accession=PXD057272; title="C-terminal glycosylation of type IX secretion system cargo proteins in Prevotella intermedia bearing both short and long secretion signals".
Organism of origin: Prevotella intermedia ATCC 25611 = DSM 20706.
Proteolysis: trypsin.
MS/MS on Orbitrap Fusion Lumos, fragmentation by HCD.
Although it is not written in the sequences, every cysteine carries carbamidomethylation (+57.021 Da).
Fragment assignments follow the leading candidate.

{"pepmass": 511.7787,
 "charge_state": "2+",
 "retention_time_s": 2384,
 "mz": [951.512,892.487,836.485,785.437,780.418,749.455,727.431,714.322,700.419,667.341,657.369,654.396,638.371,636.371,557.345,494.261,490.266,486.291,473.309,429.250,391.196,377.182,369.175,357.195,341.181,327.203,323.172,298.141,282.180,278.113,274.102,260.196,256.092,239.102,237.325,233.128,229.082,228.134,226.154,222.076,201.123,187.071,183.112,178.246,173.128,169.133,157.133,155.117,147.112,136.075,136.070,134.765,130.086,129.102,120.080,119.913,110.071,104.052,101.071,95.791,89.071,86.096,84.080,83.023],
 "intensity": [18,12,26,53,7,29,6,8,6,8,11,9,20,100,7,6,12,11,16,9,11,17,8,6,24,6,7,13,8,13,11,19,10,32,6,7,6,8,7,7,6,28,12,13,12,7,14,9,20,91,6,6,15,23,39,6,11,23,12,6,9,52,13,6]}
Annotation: 147.112 y1, 260.196 y2, 473.309 y4, 636.371 y5, 749.455 y6, 836.485 y7, 951.512 y8, 187.071 b2, 274.102 b3, 129.102 y1-H2O, 130.086 y1-NH3, 256.092 b3-H2O, 369.175 b4-H2O, 173.128 int(SI-CO), 183.112 int(SI-H2O), 201.123 int(SI), 278.113 int(YN), 327.203 int(NVL), 377.182 int(YNV), 391.196 int(IYN), 490.266 int(IYNV), 84.080 immonium K-NH3, 86.096 immonium L/I, 136.075 immonium Y
Top hit: ADSIYNVLK (0.99)
Modified residues: none
Formula: C46H75N11O15
Monoisotopic mass: 1021.5444 Da
Bond coverage: 7 of 8
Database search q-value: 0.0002
Precursor neutral mass: 1021.543 Da